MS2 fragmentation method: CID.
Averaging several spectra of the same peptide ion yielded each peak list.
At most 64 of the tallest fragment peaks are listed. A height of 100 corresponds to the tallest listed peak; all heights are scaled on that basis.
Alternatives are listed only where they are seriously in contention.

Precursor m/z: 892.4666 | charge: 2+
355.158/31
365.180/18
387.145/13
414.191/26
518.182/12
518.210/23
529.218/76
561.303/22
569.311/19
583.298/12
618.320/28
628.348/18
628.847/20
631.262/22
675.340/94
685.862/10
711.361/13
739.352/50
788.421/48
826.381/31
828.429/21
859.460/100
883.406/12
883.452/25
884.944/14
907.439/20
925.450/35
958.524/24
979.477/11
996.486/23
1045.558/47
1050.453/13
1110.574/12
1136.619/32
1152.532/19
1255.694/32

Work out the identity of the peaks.
y3 +MSK	365.180
y5 +PV	561.303
y6 +G	618.320
y7 +G	675.340
y8 +I	788.421
y9 +A	859.460
y10 +V	958.524
y11 +S	1045.558
y13 +PI	1255.694
y13 2+	628.348
y14 2+ +D	685.862
y17 2+ +GLD	828.429
b5	414.191
b6 +D	529.218
b8 +PI	739.352
b9 +S	826.381
b10 +V	925.450
b11 +A	996.486
b10-H2O	907.439
a8	711.361
prec-H2O 2+	883.452
y13 2+ M+1	628.847

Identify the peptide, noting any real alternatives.
- GAGLDDPISVAIGGPVMSK: 99%

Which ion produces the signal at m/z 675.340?
m/z 675.340 corresponds to y7, i.e. the last 7 residues (GGPVMSK), charge 1+.